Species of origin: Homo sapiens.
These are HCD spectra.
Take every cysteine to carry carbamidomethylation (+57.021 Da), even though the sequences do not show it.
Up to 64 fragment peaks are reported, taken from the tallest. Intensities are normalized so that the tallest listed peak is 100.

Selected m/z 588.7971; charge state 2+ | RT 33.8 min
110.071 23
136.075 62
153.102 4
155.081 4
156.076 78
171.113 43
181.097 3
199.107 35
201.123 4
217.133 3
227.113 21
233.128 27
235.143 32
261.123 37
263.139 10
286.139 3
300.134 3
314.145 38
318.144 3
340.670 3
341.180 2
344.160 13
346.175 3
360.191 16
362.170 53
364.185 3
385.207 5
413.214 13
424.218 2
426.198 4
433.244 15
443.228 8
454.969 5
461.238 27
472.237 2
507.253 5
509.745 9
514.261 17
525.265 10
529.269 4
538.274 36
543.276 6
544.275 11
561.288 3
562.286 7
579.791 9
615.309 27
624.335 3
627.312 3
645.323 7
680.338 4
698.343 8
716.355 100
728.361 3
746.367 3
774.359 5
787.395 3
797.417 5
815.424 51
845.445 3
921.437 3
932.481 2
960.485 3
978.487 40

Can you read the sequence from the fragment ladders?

A neutral mass of 1175.580 Da follows from the precursor at m/z 588.7971 with charge 2+.

y ions read from the C-terminal end; the starting point is water plus a proton (19.018):
y1 156.076: +137.058 = H
y2 227.113: +71.037 = A
y3 314.145: +87.032 = S
y4 413.214: +99.069 = V
y5 514.261: +101.047 = T
y6 615.309: +101.048 = T
y7 716.355: +101.046 = T
y8 815.424: +99.069 = V
y9 978.487: +163.063 = Y
MH+ - last y ion: 198.10 = a gap consistent with P + T

The b ions, taken from the N-terminus, build up from a proton (1.007):
b2 199.107: +198.100 = a gap consistent with P + T
b3 362.170: +163.063 = Y
b4 461.238: +99.068 = V
b5 562.286: +101.048 = T

Partial sequence: {198.100}YVTTTVSAH.

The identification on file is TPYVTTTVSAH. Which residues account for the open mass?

The gap of 198.100 is TP, calculated 198.100.
The whole peptide comes to 1175.582 Da, against 1175.580 measured.

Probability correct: 0.99
Identified fragments: 716.355 y7, 156.076 y1, 136.075 imm. Y, 362.170 b3, 815.424 y8, 171.113 a2, 978.487 y9, 314.145 y3, 261.123 internal-PY, 538.274 y10(2+), 199.107 b2, 235.143 internal-YV-CO, 615.309 y6, 233.128 internal-PY-CO, 461.238 b4, 110.071 imm. H, 227.113 y2, 514.261 y5, 360.191 internal-PYV, 433.244 a4, 344.160 b3-H2O, 413.214 y4, 544.275 b5-H2O, 263.139 internal-YV, 579.791 precursor-H2O(2+), 443.228 b4-H2O, 698.343 y7-H2O, 562.286 b5, 645.323 b6-H2O, 797.417 y8-H2O, 529.269 y10-H2O(2+), 201.123 internal-VT, 746.367 b7-H2O, 181.097 b2-H2O, 364.185 internal-YVT, 960.485 y9-H2O, 346.175 internal-YVT-H2O, 845.445 b8-H2O